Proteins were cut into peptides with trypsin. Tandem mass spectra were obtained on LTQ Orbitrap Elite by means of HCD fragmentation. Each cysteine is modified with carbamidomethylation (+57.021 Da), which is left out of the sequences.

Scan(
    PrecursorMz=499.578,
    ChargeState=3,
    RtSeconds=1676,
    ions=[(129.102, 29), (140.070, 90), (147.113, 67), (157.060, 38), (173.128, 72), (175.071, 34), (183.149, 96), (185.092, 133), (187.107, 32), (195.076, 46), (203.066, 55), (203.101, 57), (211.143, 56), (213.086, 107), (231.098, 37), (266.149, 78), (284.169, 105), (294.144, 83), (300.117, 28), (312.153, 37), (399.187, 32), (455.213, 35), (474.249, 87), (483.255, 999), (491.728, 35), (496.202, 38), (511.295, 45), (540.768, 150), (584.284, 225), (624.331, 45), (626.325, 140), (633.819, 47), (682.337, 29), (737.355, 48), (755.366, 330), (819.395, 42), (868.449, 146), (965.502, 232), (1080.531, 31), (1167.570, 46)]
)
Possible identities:
  ETVSDPLEDQVHK - confident
Intensity explained: 83%
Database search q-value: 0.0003
Observed mass: 1495.712 Da
What each peak is:
- 129.102: y1-18
- 147.113: y1
- 175.071: int. SD-28
- 183.149: int. PL-28
- 187.107: int. VS
- 203.066: int. SD
- 203.101: a2
- 211.143: int. PL
- 213.086: b2-18
- 231.098: b2
- 284.169: y2
- 300.117: int. SDP
- 312.153: b3-18
- 399.187: b4-18
- 455.213: int. DPLE
- 474.249: y8-18(2+)
- 483.255: y8(2+)
- 511.295: y4
- 540.768: y9(2+)
- 584.284: y10(2+)
- 626.325: y5
- 633.819: y11(2+)
- 682.337: int. PLEDQV
- 737.355: y6-18
- 755.366: y6
- 868.449: y7
- 965.502: y8
- 1080.531: y9
- 1167.570: y10